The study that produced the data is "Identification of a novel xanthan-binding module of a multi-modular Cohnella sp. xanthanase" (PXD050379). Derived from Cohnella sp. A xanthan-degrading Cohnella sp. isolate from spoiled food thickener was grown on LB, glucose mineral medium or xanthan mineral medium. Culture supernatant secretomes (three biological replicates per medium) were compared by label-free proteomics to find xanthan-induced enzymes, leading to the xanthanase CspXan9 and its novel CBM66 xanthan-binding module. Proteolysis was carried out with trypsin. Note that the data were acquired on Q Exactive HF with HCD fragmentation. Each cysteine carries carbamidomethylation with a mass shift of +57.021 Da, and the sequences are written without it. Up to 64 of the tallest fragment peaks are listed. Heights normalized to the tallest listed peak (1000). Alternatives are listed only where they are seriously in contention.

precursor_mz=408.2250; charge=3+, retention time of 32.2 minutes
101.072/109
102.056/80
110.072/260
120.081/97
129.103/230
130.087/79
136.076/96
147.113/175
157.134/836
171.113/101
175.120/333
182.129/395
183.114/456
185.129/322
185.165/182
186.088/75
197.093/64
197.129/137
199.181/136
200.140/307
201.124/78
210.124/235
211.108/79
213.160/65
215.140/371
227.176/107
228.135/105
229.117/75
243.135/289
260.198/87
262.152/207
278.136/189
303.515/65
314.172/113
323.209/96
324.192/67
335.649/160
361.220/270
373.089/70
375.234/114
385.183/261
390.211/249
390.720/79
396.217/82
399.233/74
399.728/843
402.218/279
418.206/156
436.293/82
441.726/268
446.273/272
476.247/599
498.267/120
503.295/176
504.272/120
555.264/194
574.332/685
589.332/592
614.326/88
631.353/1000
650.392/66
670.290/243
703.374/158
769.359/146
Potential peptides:
1. QVILVDHNER: 0.99
Modified residues: none | Molecular formula: C52H87N17O17 | Calculated mass: 1221.6466 Da | Precursor mass error: +5.4 ppm | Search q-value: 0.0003 | Protein: Probable manganese-dependent inorganic pyrophosphatase (ppaC, A0ABT6TGX4) | Residues: 70-79 | Measured neutral mass: 1221.653 Da
Peaks accounted for: {"a1": 101.072, "imm(E)": 102.056, "imm(H)": 110.072, "y1": 175.120, "a2": 200.140, "b2-H2O": 210.124, "b2-NH3": 211.108, "b2": 228.135, "y4²⁺": 278.136, "b3-H2O": 323.209, "b3-NH3": 324.192, "y5²⁺": 335.649, "y6²⁺": 385.183, "prec-H2O³⁺": 402.218, "y3": 418.206, "b4-H2O": 436.293, "y7²⁺": 441.726, "y8²⁺": 498.267, "y4": 555.264, "b6-H2O": 650.392, "y5": 670.290, "y6": 769.359}